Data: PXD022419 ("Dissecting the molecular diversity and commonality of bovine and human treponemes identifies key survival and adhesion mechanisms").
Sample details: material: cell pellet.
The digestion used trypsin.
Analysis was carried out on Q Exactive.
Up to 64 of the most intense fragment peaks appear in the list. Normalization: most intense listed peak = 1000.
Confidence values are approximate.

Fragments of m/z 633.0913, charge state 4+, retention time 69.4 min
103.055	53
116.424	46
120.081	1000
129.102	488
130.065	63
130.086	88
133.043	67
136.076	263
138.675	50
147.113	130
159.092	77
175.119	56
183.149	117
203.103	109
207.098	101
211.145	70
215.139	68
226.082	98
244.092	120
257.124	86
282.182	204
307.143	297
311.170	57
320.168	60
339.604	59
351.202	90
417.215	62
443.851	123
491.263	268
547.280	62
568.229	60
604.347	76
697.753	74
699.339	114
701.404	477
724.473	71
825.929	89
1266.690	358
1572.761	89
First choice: ENIDGGLIGGAALKAETFAPIALC[Carbamidomethyl]K
Confidence: very likely, 90%
Modifications: carbamidomethylation on C24
Formula: C112H185N29O35S
Calculated monoisotopic mass: 2528.3309 Da
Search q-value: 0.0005
Protein: Triosephosphate isomerase (tpiA, A0A0B7GU76)
Residues: 225-249
Order taken from the database: E1-N2, I3-L7, I8-A19, A22-L23
Fragment ions:
y1	147.113
y2	307.143
y4	491.263
y5	604.347
y6	701.404
y6(2+)	351.202
b2	244.092
b7	699.339
y1-H2O	129.102
y1-NH3	130.086
b2-H2O	226.082
b6-H2O	568.229
PI-CO internal	183.149
PI internal	211.145
GGAA internal	257.124
API internal	282.182
TFAP internal	417.215
immonium F	120.081
immonium C(cam)	133.043